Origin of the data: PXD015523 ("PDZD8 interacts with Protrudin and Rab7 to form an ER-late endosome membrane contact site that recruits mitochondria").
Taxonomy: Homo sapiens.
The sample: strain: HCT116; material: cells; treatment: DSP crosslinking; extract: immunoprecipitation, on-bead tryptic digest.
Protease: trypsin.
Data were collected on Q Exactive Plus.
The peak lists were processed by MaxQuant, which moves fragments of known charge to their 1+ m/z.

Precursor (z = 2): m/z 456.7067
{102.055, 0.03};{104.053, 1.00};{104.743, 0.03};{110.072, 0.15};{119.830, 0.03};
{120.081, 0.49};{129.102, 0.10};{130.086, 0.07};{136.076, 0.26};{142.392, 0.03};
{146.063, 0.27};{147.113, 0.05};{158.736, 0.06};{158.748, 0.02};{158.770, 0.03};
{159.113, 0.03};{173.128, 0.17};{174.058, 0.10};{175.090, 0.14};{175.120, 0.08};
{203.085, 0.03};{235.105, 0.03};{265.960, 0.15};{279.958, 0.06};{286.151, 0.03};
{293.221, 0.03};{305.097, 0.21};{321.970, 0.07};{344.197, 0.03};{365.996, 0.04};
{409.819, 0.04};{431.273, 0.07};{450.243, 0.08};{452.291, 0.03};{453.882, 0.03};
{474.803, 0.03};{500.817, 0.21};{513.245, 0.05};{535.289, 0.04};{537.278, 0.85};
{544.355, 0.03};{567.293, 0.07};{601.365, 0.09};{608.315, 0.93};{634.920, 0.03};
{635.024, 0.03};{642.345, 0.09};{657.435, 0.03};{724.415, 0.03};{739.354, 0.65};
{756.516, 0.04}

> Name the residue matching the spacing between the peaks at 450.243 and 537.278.
That is a gap of 87.035, so it matches serine (S) (residue mass 87.032).

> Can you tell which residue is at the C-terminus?
That is arginine (R).

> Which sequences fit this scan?
(ac)-MMASFQR
Chance of being right: 0.99

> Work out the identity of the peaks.
* 175.120 = y1
* 450.243 = y3
* 537.278 = y4
* 608.315 = y5
* 739.354 = y6
* 174.058 = b1
* 305.097 = b2
* 286.151 = y2-NH3
* 146.063 = a1
* 175.090 = internal MA-CO
* 203.085 = internal MA
* 235.105 = internal SF
* 104.053 = Imm-M
* 120.081 = Imm-F

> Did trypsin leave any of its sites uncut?
None.

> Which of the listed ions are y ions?
y1, y3, y4, y5 and y6.

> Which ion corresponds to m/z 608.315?
The peak at m/z 608.315 is y5: the last 5 residues (ASFQR), charge 1+.